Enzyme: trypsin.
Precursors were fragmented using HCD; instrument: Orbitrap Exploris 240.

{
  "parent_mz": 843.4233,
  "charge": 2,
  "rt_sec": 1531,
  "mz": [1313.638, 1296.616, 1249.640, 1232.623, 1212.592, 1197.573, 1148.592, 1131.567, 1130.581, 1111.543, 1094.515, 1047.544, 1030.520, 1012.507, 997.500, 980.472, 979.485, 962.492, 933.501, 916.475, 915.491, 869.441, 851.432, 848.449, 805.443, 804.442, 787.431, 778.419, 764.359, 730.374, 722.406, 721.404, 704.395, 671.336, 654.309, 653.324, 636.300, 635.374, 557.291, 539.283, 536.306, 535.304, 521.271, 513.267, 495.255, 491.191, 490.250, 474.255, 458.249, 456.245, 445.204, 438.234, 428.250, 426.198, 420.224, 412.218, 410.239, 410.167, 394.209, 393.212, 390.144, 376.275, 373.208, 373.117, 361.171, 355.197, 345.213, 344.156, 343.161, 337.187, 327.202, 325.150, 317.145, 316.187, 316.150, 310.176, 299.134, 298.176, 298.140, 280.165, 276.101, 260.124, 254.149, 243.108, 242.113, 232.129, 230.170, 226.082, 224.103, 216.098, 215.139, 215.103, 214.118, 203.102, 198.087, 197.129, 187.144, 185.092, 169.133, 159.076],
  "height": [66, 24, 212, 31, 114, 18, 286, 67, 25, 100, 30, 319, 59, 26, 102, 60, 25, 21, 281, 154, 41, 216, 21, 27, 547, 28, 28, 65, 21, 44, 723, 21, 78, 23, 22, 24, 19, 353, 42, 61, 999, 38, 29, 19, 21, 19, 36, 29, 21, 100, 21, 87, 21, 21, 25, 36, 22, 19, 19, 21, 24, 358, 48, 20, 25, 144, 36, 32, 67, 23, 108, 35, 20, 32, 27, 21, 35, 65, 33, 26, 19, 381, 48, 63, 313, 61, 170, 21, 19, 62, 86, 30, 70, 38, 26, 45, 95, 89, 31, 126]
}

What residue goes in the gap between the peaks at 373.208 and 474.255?
Delta = 101.047; match: threonine (T) (residue mass 101.048).

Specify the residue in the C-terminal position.
Lysine (K)

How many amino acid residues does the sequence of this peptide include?
13 residues in total.

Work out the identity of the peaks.
376.28 is y(1); 536.31 is y(2); 635.37 is y(3); 722.41 is y(4); 869.44 is y(5); 997.50 is y(6); 1111.54 is y(7); 1212.59 is y(8); 1313.64 is y(9); 159.08 is b(2); 260.12 is b(3); 373.21 is b(4); 474.26 is b(5); 704.40 is y(4)-H2O; 805.44 is y(5)-CH4SO; 851.43 is y(5)-H2O; 933.50 is y(6)-CH4SO; 979.49 is y(6)-H2O; 980.47 is y(6)-NH3; 490.25 is y(6)-H2O(2+); 1047.54 is y(7)-CH4SO; 1094.52 is y(7)-NH3; 1148.59 is y(8)-CH4SO; 1249.64 is y(9)-CH4SO; 1296.62 is y(9)-NH3; 242.11 is b(3)-H2O; 355.20 is b(4)-H2O; 456.25 is b(5)-H2O; 557.29 is b(6)-H2O; 671.34 is b(7)-H2O; 232.13 is a(3); 345.21 is a(4); 185.09 is TT-H2O internal; 187.14 is TL-CO internal; 197.13 is TL-H2O internal; 198.09 is TN-H2O internal; 203.10 is TT internal; 215.14 is TL internal; 216.10 is TN internal; 243.11 is NQ internal; 276.10 is QM[+15.9949] internal; 298.18 is TLT-H2O internal; 299.13 is TTN-H2O internal; 316.19 is TLT internal; 317.15 is TTN internal; 344.16 is TNQ internal; 390.14 is NQM[+15.9949] internal; 445.20 is TTNQ internal; 491.19 is TNQM[+15.9949] internal; 230.17 is whole tag

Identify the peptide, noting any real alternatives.
TGTLTTNQM[+15.9949]SVC[+57.0215]K[+229.1629]
Estimated confidence: confident, 99%
Alternatives: none found

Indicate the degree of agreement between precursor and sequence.
Calc. m/z 843.4236, error -0.4 ppm.

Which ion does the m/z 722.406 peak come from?
m/z 722.406 is y(4): the last 4 residues (SVCK), charge 1+.

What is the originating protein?
Sarcoplasmic/endoplasmic reticulum calcium ATPase 1 (Atp2a1, Q8R429), residues 353 to 365.